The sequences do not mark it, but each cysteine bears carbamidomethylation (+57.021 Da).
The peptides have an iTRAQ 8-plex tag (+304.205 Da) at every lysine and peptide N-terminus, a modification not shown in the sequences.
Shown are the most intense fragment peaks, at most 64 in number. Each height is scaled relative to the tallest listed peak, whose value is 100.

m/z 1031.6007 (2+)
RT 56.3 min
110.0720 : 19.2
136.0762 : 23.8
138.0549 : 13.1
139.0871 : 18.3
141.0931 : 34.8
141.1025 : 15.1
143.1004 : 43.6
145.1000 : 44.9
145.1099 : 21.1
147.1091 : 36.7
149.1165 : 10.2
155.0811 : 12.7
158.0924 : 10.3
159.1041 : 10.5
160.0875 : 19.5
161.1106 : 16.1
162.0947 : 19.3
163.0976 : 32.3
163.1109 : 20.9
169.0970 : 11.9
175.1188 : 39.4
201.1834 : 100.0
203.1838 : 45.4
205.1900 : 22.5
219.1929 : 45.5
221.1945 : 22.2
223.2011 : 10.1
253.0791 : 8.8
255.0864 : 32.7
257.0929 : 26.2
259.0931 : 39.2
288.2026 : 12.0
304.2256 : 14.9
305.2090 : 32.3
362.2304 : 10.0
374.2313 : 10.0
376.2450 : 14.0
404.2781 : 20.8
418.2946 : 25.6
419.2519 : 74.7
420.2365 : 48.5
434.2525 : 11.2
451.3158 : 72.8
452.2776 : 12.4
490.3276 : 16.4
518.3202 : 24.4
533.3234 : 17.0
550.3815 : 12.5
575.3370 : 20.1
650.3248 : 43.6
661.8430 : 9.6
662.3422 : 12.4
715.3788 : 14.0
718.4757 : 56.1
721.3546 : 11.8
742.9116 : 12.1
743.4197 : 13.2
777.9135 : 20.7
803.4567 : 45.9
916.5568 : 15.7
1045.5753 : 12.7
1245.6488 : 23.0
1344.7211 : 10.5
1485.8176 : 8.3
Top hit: NVGLDIEAEVPAVK (prob. 99%)
Chemical formula: C78[13C]14H156N22[15N]2O28; Calculated mass: 2061.1931 Da; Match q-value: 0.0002; Protein match: T-complex protein 1 subunit theta (CCT8, P50990); Location: 477-490; Species: Homo sapiens; Precursor neutral mass: 2061.187 Da
Fragment ions:
| m/z | ion |
|---|---|
| 305.2090 | whole tag |
| 419.2519 | b1+ |
| 451.3158 | y1+ |
| 490.3276 | a2+ |
| 518.3202 | b2+ |
| 550.3815 | y2+ |
| 575.3370 | b3+ |
| 718.4757 | y4+ |
| 803.4567 | b5+ |
| 1045.5753 | b7+ |
| 1245.6488 | b9+ |
| 1344.7211 | b10+ |

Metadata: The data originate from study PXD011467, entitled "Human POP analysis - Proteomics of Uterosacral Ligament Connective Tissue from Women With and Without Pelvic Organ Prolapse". The sample analysed here came from Homo sapiens. Recorded for this sample: material: uterosacral ligament connective tissue. The sample was digested using trypsin. Mass spectrometer: Q Exactive.